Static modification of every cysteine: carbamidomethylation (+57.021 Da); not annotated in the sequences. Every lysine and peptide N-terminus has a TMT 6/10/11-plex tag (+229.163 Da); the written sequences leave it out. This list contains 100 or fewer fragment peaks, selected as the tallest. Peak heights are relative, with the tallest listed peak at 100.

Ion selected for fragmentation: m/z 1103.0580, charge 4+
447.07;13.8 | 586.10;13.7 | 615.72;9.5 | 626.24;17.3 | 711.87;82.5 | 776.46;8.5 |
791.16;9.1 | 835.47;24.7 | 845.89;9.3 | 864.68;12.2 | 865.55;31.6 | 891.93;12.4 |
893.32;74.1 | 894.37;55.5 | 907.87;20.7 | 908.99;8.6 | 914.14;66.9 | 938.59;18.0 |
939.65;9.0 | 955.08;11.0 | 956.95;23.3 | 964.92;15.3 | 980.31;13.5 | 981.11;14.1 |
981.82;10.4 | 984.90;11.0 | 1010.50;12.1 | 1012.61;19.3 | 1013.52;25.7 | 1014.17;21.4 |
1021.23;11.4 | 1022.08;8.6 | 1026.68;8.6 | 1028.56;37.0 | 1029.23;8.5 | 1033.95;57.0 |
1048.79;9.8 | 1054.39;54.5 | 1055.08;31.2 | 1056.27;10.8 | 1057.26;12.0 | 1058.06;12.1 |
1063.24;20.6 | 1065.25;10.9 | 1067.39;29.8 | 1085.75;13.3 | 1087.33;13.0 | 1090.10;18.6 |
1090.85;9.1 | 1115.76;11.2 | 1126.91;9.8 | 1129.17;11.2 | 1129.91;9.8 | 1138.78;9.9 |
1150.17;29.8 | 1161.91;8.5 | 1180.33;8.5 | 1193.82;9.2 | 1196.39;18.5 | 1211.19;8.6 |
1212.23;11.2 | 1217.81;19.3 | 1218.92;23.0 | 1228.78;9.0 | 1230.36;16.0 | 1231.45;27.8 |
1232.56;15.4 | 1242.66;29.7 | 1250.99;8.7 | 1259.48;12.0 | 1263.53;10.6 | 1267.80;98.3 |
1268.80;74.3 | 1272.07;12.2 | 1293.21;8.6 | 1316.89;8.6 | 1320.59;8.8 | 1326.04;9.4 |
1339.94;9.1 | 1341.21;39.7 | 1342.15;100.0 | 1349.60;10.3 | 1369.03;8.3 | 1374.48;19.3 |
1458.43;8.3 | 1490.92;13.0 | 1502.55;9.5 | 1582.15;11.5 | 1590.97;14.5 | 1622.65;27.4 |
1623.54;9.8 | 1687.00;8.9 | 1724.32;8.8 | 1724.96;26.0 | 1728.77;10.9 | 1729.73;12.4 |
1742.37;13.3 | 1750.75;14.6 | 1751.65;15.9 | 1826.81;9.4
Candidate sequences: {"KLDDQS(ph)EDEALELEGPLIM(ox)PGSGSIYSSPGLYSK": "90%"}
Bonds covered: 7 of 33; Stretches of unproven order: K1-A10, E12-L17, P20-S28, P29-L31, Y32-K34
Fragment ions:
626.24,y3
893.32,y6
1728.77,y15
938.59,y16²⁺
835.47,b10²⁺
891.93,b11²⁺
1211.19,b17²⁺
1267.80,b18²⁺
1341.21,b19²⁺
1028.56,b14-H3PO4²⁺
1057.26,b15-H3PO4²⁺
1218.92,b18-H3PO4²⁺
1729.73,y15+i

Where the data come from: organism=Mus musculus. Experimental condition: strain: Collaborative Cross strains (mixed in multiplex); material: liver; treatment: fasted 6 hours; extract: Fe-NTA phosphopeptide enrichment; multiplexed samples: male and female mice of 58 Collaborative Cross strains plus pooled reference. enzyme=trypsin. These are CID spectra. Fragments were measured at unit resolution, so match them within 0.5 m/z.